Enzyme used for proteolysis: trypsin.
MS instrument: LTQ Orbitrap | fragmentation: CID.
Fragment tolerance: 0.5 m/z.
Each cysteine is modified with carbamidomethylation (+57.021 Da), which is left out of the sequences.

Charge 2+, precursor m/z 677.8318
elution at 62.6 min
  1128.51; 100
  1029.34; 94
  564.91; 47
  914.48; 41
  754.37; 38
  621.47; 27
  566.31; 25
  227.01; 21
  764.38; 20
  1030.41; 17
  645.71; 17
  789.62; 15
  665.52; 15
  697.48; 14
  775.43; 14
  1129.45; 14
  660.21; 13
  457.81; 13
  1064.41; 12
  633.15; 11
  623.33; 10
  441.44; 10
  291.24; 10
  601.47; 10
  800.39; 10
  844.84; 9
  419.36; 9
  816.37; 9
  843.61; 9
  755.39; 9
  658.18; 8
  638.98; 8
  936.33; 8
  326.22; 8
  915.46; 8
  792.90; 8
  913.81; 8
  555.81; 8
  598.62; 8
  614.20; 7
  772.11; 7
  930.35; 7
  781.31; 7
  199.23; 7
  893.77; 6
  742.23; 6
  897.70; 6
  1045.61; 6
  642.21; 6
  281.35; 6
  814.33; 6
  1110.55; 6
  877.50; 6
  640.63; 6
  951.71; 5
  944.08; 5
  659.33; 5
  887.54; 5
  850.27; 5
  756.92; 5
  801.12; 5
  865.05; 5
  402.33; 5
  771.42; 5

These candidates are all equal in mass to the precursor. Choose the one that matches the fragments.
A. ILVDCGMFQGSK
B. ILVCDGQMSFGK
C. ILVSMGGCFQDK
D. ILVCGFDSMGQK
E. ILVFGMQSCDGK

Candidate A.

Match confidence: almost certain
Explained peaks: y3 291.24, y4 419.36, y5 566.31, y6 697.48, y7 754.37, y8 914.48, y8²⁺ 457.81, y9 1029.34, y10 1128.51, y10²⁺ 564.91, y11²⁺ 621.47, b2 227.01, b3 326.22, b4 441.44, b5 601.47, b6 658.18, b7 789.62, b8 936.33, b9 1064.41, y4-NH3 402.33, y10-H2O 1110.55, b7-H2O 771.42, a2 199.23, y7 iso1 755.39, y8 iso1 915.46, y9 iso1 1030.41, y10 iso1 1129.45